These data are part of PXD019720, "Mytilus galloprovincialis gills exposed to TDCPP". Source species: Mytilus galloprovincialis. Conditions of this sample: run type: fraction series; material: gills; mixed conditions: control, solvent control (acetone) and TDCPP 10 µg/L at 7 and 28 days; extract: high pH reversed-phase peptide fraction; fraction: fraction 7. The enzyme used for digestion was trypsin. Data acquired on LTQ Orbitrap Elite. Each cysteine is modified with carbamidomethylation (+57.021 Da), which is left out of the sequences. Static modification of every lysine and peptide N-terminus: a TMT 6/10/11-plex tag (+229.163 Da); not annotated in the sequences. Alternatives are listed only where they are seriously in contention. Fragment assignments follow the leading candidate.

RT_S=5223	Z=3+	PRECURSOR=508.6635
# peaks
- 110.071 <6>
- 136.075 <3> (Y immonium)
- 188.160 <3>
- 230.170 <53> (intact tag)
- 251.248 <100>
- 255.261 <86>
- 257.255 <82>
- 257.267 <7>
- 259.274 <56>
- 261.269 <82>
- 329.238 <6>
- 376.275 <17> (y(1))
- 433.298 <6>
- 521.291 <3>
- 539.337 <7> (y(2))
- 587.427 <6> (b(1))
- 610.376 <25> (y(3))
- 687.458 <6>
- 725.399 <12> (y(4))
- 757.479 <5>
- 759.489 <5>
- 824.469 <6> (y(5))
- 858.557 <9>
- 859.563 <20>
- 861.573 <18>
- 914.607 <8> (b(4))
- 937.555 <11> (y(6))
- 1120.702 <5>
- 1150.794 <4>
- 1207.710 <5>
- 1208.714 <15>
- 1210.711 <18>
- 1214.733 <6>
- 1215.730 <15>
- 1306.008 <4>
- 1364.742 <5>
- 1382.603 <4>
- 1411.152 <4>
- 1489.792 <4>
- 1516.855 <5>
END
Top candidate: KLVDAYK, 0.90
Molecular formula: C63[13C]12H125N12[15N]3O17 | Precursor error: -0.3 ppm | Intensity explained: 20% | Bond coverage: 6 of 6 | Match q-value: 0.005 | Order taken from the database: none